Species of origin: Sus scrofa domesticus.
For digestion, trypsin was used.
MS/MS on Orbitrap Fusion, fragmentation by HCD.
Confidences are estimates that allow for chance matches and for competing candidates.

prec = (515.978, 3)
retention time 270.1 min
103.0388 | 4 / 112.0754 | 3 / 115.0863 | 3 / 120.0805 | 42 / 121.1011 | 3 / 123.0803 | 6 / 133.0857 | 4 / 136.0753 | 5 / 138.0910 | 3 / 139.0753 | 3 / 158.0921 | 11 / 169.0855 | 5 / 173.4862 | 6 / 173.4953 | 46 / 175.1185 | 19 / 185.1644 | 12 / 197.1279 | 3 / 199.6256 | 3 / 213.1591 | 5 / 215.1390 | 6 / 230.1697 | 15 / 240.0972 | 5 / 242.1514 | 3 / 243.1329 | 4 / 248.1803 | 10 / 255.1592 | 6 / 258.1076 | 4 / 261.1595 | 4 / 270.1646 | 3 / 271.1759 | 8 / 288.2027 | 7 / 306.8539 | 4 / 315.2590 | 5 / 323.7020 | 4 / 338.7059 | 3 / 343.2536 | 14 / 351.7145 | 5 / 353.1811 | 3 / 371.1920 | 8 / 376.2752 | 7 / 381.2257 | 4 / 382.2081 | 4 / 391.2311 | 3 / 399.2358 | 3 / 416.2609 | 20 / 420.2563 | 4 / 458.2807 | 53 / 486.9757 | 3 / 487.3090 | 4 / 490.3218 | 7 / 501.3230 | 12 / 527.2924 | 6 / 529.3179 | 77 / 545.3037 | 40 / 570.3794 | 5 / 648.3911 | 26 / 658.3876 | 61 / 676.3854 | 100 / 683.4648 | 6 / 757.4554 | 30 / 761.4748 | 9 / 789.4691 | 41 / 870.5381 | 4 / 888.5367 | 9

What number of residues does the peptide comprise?
The peptide is 11 residues long.

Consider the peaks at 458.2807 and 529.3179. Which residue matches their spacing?
Gap of 71.0372 observed, consistent with residue mass 71.0371 for alanine (A).

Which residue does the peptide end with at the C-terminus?
Arginine, i.e. R.

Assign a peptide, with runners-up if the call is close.
(+229.16)-LDAFLVLEQLR
Est. probability: 99%

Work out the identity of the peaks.
676.3854 b4 | 529.3179 b3 | 658.3876 y5 | 458.2807 b2 | 120.0805 imm. F | 789.4691 b5 | 545.3037 y4 | 757.4554 y6 | 648.3911 a4 | 416.2609 y3 | 175.1185 y1 | 230.1697 intact tag | 343.2536 b1 | 185.1644 internal LV-CO | 501.3230 a3 | 158.0921 y1-NH3 | 761.4748 a5 | 888.5367 b6 | 271.1759 y2-NH3 | 371.1920 internal LEQ | 288.2027 y2 | 527.2924 y4-H2O | 215.1390 internal LE-CO | 315.2590 a1 | 213.1591 internal LV | 240.0972 internal EQ-H2O | 258.1076 internal EQ | 870.5381 y7 | 261.1595 internal FL | 243.1329 internal LE | 399.2358 y3-NH3 | 242.1514 internal QL | 353.1811 internal LEQ-H2O